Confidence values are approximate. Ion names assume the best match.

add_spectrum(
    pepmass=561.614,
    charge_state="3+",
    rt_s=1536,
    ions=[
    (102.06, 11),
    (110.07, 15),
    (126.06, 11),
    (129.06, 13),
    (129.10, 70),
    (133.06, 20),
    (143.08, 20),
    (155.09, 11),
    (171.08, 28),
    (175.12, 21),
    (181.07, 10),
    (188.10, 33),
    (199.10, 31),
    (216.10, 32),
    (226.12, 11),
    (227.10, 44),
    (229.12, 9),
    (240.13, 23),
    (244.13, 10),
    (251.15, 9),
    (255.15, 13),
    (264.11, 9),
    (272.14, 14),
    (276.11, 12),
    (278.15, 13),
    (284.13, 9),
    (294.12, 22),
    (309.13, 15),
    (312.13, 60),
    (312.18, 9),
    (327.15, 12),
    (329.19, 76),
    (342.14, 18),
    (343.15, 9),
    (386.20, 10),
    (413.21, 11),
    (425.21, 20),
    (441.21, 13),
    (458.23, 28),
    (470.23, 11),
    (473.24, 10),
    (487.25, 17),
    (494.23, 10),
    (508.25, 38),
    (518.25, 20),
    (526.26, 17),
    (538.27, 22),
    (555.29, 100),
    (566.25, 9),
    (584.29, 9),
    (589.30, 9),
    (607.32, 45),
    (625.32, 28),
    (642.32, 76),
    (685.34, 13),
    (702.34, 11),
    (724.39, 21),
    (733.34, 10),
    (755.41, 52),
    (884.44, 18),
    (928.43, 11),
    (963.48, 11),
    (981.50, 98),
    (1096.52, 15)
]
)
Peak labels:
* 555.29 = y5
* 981.50 = y9
* 329.19 = y3
* 642.32 = y6
* 755.41 = y7
* 227.10 = int PE
* 188.10 = a2
* 216.10 = b2
* 458.23 = y4
* 175.12 = y1
* 884.44 = y8
* 342.14 = b4-H2O
* 1096.52 = y10
* 278.15 = y5^2
* 255.15 = y2-NH3
* 441.21 = b5-H2O
* 928.43 = b9
* 470.23 = int KDPE
* 702.34 = b7
* 102.06 = E immonium
* 963.48 = y9-H2O
Sequences that fit:
  NTGSVKDPEISPEGPR | secure
Modified residues: none; Elemental formula: C70H115N21O27; Calculated monoisotopic mass: 1681.8271 Da; Protein's organism: Corynebacterium glutamicum; Precursor neutral mass: 1681.820 Da; Stretches of unproven order: N1-T2, G3-K6, G14-P15

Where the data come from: The sample was obtained from Corynebacterium glutamicum ATCC 13032. Proteins were digested with trypsin. The data come from TripleTOF 6600.